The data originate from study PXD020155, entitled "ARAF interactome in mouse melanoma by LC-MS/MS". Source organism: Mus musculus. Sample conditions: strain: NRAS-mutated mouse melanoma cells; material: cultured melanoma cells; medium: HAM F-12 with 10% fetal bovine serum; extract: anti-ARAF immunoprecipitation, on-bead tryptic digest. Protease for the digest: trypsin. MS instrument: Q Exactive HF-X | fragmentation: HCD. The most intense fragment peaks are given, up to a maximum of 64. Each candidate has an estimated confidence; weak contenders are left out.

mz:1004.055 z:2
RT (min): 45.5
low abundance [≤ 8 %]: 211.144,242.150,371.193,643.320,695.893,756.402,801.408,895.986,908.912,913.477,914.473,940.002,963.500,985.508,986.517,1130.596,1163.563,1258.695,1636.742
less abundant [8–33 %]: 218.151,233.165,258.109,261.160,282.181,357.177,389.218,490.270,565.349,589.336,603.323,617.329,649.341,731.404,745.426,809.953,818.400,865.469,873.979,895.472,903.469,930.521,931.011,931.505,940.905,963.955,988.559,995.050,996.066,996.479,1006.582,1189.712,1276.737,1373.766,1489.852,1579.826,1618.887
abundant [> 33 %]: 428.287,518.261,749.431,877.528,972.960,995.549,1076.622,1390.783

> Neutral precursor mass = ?
Multiplying (m/z − 1.00728) by 2 gives a neutral mass of 2006.095 Da.

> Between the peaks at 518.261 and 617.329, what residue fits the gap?
The spacing comes out at 99.068. That corresponds to valine (V), residue mass 99.068.

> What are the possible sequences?
FLQEVNSLAQKPSHPLAK - very high, 99%

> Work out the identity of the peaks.
218.151 is y2 | 428.287 is y4 | 565.349 is y5 | 749.431 is y7 | 877.528 is y8 | 1076.622 is y10 | 1189.712 is y11 | 1276.737 is y12 | 1390.783 is y13 | 695.893 is y13(2+) | 1489.852 is y14 | 745.426 is y14(2+) | 1618.887 is y15 | 809.953 is y15(2+) | 873.979 is y16(2+) | 930.521 is y17(2+) | 261.160 is b2 | 389.218 is b3 | 518.261 is b4 | 617.329 is b5 | 818.400 is b7 | 1130.596 is b10 | 1579.826 is b14 | 931.011 is b17(2+) | 988.559 is y9-17 | 1373.766 is y13-17 | 865.469 is y16-17(2+) | 913.477 is b8-18 | 914.473 is b8-17 | 985.508 is b9-17 | 233.165 is a2 | 490.270 is a4 | 589.336 is a5 | 995.050 is prec-18(2+) | 995.549 is prec-17(2+) | 211.144 is int. PL | 242.150 is int. LQ | 258.109 is int. QE | 282.181 is int. PLA | 357.177 is int. QEV | 371.193 is int. LQE | 603.323 is int. PSHPLA | 931.505 is b17(2+) 13C | 986.517 is b9-17 13C

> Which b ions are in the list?
b2, b3, b4, b5, b7, b10, b14 and b17.

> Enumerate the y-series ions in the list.
y2, y4, y5, y7, y8, y10, y11, y12, y13, y14, y15, y16 and y17.